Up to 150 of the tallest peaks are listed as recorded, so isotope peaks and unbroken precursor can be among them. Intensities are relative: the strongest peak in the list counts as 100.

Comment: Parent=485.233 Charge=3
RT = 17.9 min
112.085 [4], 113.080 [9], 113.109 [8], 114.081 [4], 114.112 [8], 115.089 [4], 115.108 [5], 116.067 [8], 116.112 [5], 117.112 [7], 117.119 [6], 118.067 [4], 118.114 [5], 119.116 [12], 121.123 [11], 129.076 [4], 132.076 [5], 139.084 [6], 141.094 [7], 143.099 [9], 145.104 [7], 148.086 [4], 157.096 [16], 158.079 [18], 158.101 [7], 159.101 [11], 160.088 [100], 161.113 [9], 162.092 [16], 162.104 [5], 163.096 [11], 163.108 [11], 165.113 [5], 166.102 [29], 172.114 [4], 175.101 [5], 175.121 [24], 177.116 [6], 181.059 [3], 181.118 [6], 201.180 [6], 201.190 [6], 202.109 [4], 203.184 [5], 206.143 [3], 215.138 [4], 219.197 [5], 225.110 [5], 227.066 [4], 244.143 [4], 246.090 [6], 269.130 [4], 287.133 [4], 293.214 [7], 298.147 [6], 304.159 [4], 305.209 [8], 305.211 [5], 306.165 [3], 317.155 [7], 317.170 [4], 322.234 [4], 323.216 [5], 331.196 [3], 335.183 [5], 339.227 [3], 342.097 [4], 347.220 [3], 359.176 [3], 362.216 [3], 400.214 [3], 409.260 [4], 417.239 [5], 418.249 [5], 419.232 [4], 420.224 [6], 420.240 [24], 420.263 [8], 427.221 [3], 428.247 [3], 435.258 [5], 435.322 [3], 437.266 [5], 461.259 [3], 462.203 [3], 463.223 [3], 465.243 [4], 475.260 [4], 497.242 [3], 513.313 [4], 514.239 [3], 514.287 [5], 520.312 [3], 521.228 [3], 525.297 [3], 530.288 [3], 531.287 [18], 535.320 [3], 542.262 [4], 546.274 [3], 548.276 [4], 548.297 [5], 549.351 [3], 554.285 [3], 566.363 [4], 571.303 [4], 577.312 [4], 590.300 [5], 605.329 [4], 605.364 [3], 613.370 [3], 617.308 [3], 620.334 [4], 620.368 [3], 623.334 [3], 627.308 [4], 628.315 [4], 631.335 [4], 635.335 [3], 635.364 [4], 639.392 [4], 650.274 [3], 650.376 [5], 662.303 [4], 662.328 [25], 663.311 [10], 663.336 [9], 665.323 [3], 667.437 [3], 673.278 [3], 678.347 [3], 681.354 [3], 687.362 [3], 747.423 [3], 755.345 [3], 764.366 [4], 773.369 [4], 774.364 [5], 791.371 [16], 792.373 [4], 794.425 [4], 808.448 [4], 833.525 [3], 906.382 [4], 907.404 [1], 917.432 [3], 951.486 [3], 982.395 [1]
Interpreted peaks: y1 +R = 175.12 | y2 +E = 304.16 | y3 +L = 417.24 | y4 +N = 531.29 | y5 +M = 662.33 | y6 +E = 791.37 | y7 +D = 906.38 | b1 +(+304.21)-D = 420.24 | b2 +Q = 548.30 | b3 +D = 663.31 | y2-NH3 = 287.13 | y3-NH3 = 400.21 | y6-H2O = 773.37 | b2-H2O = 530.29 | b4-H2O = 774.36 | a2 = 520.31 | a3 = 635.34 | whole tag = 305.21 | reporter = 113.11 | reporter = 114.11 | reporter = 115.11 | reporter = 116.11 | reporter = 117.11 | reporter = 117.12 | reporter = 118.11 | reporter = 119.12 | reporter = 121.12 | y5 isotope = 663.34 | y6 isotope = 792.37
Candidates, best first:
1. (+304.21)-DQDEMNLER | 99%
Modified residues: an iTRAQ 8-plex tag on the N-terminus; Chemical formula: C51[13C]7H96N17[15N]O23S; Monoisotopic mass: 1452.6822 Da; Intensity explained: 26%; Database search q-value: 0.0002; Order not fixed by the main ion series: none

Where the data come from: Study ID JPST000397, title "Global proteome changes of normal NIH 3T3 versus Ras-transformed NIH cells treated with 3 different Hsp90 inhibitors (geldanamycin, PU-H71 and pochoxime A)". Sample: Mus musculus. Experimental condition: material: cultured fibroblast cells; time: 24 h treatment; medium: DMEM with 10% fetal bovine serum; mixed in run: normal NIH-3T3 and Ras-transformed NIH-3T3 cells treated with vehicle (DMSO), geldanamycin, PU-H71 or pochoxime A. Cleavage enzyme: trypsin. Acquisition was done on TripleTOF 5600.